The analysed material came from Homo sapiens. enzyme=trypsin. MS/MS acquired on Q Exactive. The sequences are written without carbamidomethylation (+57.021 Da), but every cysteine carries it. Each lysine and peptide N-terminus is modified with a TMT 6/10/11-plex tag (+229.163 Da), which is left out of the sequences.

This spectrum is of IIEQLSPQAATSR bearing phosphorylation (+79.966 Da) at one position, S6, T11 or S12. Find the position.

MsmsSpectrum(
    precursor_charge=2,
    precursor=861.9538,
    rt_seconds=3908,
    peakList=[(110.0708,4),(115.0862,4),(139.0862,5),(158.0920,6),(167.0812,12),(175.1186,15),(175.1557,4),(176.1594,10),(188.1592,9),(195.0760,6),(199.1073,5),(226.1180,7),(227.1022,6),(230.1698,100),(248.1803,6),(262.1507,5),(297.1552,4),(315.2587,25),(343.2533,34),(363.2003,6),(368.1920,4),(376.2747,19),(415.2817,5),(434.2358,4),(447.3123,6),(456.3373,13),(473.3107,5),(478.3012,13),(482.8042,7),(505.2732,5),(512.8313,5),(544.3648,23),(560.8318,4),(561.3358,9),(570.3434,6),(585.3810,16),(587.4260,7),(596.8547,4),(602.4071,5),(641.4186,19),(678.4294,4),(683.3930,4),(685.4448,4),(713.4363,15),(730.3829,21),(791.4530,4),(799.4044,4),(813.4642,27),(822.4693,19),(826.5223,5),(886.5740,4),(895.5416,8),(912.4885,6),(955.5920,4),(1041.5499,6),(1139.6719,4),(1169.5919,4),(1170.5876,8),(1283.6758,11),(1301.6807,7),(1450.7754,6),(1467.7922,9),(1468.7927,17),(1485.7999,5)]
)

Take y3 at 363.2003, y5 at 505.2732 and y7 at 730.3829: this evidence fits S6 and not T11. The assignment to S6 agrees with y2 at 262.1507, y3 at 363.2003 and y7 at 730.3829, while the assignment to S12 does not. Modification site S6, peptide IIEQLS[Phospho]PQAATSR.

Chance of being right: 99%
Labelled peaks: 175.1186 = y1; 262.1507 = y2; 363.2003 = y3; 434.2358 = y4; 505.2732 = y5; 730.3829 = y7; 343.2533 = b1; 456.3373 = b2; 585.3810 = b3; 713.4363 = b4; 826.5223 = b5; 158.0920 = y1-NH3; 799.4044 = y8-H3PO4; 912.4885 = y9-H3PO4; 1169.5919 = y11-H3PO4; 895.5416 = b6-H3PO4; 315.2587 = a1; 685.4448 = a4; 297.1552 = int. PQA; 368.1920 = int. PQAA; 230.1698 = intact tag